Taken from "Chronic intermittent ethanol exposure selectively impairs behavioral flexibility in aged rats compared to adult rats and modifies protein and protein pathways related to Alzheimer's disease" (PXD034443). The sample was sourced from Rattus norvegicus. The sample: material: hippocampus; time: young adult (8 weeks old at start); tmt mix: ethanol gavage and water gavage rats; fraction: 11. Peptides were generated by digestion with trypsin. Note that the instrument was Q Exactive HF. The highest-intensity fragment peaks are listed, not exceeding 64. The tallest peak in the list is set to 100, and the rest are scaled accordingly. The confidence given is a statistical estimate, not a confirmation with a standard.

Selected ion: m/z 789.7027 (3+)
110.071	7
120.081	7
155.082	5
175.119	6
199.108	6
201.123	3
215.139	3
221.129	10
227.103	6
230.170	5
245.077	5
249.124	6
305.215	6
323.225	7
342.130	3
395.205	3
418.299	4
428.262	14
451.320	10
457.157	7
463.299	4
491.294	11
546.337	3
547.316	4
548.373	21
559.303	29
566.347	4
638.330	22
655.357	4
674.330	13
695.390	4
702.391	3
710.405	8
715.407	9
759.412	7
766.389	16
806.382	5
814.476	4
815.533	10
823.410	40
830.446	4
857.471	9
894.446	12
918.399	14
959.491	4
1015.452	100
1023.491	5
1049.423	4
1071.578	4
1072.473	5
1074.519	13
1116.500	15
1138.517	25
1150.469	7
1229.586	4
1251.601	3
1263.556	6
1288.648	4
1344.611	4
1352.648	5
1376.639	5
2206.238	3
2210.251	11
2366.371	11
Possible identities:
- (tmtpro)-WM(ox)QGAEDLTPEDDMPVGR - 99%
Modified residues: a TMTpro tag on the N-terminus and oxidation on M2
Calculated monoisotopic mass: 2366.0843 Da
Error: +0.8 ppm
Explained intensity: 68%
Cleavages seen: 14 of 17
Precursor neutral mass: 2366.086 Da
Peak assignments: 175.119 (y1), 199.108 (int(TP)), 215.139 (int(LT)), 227.103 (int(PE)), 245.077 (int(ED)), 305.215 (tag ion), 342.130 (int(PED)), 428.262 (y4), 457.157 (int(PEDD)), 463.299 (a1), 491.294 (b1), 559.303 (y5), 638.330 (b2), 674.330 (y6), 702.391 (b3-CH4SO), 759.412 (b4-CH4SO), 766.389 (b3), 806.382 (b4-NH3), 823.410 (b4), 830.446 (b5-CH4SO), 894.446 (b5), 918.399 (y8), 959.491 (b6-CH4SO), 1015.452 (y9), 1023.491 (b6), 1074.519 (b7-CH4SO), 1116.500 (y10), 1138.517 (b7), 1229.586 (y11), 1251.601 (b8), 1288.648 (b9-CH4SO), 1344.611 (y12), 1352.648 (b9)